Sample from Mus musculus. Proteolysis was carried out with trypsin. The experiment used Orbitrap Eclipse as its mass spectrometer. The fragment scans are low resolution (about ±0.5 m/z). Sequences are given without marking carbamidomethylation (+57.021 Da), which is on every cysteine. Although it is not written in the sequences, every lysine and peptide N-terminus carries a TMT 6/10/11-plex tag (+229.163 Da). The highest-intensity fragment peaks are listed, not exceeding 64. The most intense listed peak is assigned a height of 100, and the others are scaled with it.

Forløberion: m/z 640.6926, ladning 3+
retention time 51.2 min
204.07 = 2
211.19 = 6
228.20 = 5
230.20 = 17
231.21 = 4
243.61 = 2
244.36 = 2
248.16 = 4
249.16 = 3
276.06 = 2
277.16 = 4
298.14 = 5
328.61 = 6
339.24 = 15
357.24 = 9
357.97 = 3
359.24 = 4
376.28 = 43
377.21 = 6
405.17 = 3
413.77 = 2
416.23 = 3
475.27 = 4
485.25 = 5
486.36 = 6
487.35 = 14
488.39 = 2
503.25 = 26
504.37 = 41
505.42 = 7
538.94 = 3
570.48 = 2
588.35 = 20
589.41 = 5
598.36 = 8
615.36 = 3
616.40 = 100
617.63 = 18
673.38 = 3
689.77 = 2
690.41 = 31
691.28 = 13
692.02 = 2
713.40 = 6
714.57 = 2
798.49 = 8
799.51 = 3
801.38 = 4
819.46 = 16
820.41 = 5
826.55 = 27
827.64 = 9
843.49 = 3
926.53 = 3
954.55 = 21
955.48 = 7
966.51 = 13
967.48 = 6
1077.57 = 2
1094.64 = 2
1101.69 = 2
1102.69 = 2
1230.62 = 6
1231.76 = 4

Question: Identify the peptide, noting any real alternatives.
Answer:
1. EGSLPLQFEWQK: confident

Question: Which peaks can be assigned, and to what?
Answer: 616.40 b4, 376.28 y1, 504.37 y2, 690.41 y3, 826.55 b6, 503.25 b3, 954.55 b7, 588.35 a4, 819.46 y4, 487.35 y2-NH3, 966.51 y5, 691.28 y3 13C, 827.64 b6 13C, 357.24 b5^2, 798.49 a6, 598.36 b4-H2O, 955.48 b7 13C, 505.42 y2 13C, 967.48 y5 13C, 377.21 y1 13C, 486.36 y2-H2O, 713.40 b5, 1230.62 b9, 820.41 y4 13C, 485.25 b3-H2O, 801.38 y4-H2O, 475.27 a3, 1231.76 b9 13C, 416.23 b2, 673.38 y3-NH3, 488.39 y2-NH3 13C, 1077.57 y6-NH3, 1101.69 b8, 413.77 b6^2, 1094.64 y6, 714.57 b5 13C, 1102.69 b8 13C